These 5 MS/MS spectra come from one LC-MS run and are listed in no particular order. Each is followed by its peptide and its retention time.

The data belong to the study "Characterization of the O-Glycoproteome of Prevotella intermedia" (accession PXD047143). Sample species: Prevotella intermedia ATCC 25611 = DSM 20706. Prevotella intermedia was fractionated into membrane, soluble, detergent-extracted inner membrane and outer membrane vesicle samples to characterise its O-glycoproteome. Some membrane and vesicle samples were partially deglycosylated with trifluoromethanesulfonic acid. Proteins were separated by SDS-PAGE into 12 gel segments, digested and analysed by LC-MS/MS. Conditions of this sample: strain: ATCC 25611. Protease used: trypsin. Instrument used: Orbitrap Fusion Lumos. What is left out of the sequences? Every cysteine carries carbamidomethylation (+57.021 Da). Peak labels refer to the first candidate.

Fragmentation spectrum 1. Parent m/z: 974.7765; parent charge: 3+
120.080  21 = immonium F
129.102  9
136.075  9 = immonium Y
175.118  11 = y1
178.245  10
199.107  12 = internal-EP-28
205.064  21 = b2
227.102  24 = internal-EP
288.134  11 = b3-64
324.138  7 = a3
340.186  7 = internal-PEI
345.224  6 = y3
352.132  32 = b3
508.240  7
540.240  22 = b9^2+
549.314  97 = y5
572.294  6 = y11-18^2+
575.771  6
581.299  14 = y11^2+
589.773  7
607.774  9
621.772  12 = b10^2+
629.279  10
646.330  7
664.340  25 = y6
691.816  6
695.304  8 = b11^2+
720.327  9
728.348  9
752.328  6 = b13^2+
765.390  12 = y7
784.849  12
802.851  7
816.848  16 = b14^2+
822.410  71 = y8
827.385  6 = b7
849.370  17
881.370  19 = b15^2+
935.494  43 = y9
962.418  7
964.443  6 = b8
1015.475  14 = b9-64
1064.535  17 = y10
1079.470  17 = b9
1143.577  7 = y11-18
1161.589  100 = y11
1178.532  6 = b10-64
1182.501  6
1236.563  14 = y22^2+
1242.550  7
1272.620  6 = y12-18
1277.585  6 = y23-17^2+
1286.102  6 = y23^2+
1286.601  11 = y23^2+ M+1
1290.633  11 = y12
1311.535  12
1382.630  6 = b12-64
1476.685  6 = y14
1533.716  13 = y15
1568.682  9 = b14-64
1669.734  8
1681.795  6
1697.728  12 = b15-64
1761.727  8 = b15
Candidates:
#1 M[Oxidation]GFVGYRHDYFGGEEPEIGTN[Deamidated]GFGLR (confidence 0.99)
Eluted at 44.3 min

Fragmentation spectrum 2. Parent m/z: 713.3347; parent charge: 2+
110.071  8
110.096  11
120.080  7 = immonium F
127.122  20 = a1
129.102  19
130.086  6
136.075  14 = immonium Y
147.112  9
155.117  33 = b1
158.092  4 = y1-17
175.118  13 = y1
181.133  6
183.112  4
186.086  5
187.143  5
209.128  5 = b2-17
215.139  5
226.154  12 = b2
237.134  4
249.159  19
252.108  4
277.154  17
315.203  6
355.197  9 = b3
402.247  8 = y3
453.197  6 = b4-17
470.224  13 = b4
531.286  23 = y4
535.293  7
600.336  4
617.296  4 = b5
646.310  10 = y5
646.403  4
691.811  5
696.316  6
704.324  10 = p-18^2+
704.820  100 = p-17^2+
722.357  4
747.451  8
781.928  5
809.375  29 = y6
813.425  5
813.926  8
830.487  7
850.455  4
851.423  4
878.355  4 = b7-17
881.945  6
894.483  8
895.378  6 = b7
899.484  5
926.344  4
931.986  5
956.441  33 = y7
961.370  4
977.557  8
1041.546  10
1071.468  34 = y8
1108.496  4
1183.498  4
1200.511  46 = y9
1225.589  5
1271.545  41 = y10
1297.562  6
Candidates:
#1 [Delta:H(2)C(2)]-KAEDFYDENLR (confidence 0.90)
Eluted at 32.8 min

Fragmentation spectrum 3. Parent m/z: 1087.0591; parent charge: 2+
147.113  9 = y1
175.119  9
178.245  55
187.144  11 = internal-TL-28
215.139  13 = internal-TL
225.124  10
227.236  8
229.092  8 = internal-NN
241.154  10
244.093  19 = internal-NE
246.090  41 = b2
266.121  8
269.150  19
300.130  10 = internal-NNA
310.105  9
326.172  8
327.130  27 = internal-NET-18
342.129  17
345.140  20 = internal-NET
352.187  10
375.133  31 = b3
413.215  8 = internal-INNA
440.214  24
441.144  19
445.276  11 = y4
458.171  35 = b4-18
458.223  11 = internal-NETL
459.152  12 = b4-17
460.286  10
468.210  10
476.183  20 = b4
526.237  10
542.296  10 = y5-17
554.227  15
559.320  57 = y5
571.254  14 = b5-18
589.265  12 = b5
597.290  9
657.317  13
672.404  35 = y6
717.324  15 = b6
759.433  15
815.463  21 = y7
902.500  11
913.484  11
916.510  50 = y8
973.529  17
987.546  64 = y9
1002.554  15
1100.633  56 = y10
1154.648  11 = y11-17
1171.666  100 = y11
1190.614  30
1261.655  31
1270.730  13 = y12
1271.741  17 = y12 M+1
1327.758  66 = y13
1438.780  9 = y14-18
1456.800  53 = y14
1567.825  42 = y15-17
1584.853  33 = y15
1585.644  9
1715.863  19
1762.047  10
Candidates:
#1 MNETLQEGVALATE[Methyl]INNALK (confidence 0.90)
Eluted at 60.0 min

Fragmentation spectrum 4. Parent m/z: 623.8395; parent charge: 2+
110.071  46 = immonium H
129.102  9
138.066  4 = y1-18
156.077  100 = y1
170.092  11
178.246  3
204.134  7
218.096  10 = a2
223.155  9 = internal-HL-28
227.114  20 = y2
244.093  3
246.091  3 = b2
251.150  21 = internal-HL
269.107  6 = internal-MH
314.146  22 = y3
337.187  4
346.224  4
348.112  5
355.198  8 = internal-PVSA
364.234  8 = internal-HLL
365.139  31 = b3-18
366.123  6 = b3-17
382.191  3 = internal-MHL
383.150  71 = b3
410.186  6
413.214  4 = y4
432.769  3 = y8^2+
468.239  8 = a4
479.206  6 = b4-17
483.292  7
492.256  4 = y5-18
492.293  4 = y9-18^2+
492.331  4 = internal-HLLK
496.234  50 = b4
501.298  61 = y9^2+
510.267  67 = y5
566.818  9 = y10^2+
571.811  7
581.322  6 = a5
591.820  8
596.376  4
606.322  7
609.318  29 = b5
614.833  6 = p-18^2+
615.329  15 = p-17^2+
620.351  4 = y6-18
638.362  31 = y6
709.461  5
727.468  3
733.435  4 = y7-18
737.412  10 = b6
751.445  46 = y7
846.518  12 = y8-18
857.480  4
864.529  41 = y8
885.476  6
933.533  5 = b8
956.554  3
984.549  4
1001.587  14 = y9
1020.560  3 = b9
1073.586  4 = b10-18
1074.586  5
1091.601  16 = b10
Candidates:
#1 NMHLLKPVSAH (confidence 0.99)
Eluted at 25.3 min

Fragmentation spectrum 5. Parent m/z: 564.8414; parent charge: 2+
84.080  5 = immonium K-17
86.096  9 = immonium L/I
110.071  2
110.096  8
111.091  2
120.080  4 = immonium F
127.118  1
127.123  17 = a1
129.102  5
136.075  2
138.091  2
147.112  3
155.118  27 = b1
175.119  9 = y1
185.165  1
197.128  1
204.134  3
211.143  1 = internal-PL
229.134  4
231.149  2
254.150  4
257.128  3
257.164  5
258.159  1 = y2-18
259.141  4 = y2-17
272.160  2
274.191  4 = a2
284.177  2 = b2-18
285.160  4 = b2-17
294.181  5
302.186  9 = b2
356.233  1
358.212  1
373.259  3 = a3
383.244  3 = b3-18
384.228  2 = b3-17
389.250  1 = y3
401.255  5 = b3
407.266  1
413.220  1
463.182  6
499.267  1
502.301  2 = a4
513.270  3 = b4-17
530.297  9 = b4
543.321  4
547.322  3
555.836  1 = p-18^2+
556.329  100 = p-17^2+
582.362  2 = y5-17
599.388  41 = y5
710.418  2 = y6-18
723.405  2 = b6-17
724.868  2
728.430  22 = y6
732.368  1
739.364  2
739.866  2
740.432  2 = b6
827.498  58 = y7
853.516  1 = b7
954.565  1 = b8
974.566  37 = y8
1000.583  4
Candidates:
#1 [Delta:H(2)C(2)]-KFVEPLITR (confidence 0.90)
Eluted at 42.8 min